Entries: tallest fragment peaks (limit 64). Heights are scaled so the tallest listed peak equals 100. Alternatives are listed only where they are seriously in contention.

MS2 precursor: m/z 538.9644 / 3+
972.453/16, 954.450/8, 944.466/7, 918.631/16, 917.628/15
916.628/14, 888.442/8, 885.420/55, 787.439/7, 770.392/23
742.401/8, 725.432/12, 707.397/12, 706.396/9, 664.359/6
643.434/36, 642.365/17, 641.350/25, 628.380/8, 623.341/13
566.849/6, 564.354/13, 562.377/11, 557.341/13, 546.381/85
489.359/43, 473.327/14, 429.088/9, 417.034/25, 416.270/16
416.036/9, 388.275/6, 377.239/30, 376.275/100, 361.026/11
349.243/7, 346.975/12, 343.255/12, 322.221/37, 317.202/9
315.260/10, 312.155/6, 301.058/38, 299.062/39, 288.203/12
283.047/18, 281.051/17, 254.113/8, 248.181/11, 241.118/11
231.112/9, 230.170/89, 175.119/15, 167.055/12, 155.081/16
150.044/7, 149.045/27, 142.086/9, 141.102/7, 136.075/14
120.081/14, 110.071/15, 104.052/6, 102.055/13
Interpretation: [+229.1629]-FYTEDSPGLK[+229.1629]
Match confidence: 99%
Competing matches: none
Elemental formula: C69[13C]8H117N13[15N]2O22 | Monoisotopic mass: 1613.8707 Da | Error: +0.4 ppm | Protein: Protein transport protein Sec61 subunit beta (Sec61b, F7F271) | Location: 58-67 | Species: Rattus norvegicus | Neutral mass: 1613.871 Da
Assigned peaks:
y1	376.275
y2	489.359
y3	546.381
y4	643.434
y4++	322.221
b1	377.239
b3	641.350
b4	770.392
b5	885.420
b6	972.453
b3-H2O	623.341
b6-H2O	954.450
a1	349.243
a4	742.401
int. PG	155.081
imm(E)	102.055
imm(F)	120.081
imm(Y)	136.075
tag ion	230.170

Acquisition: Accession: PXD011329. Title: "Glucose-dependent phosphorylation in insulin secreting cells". The sample analysed here came from Rattus norvegicus. RIPA lysis, TCEP reduction, iodoacetamide alkylation, methanol/chloroform precipitation, trypsin/LysC digestion, TMT10plex labelling and pooling, TiO2 phosphopeptide enrichment; nano RP-LC MS/MS on an LTQ Orbitrap Elite with C18 PepMap columns. Sample conditions: strain: INS-1E; material: cell lysate; medium: Krebs-Ringer bicarbonate HEPES buffer; multiplexed conditions: high glucose 16.7 mM and low glucose 2.5 mM at 5, 30 and 60 min. Enzyme: trypsin. Acquired on LTQ Orbitrap Elite.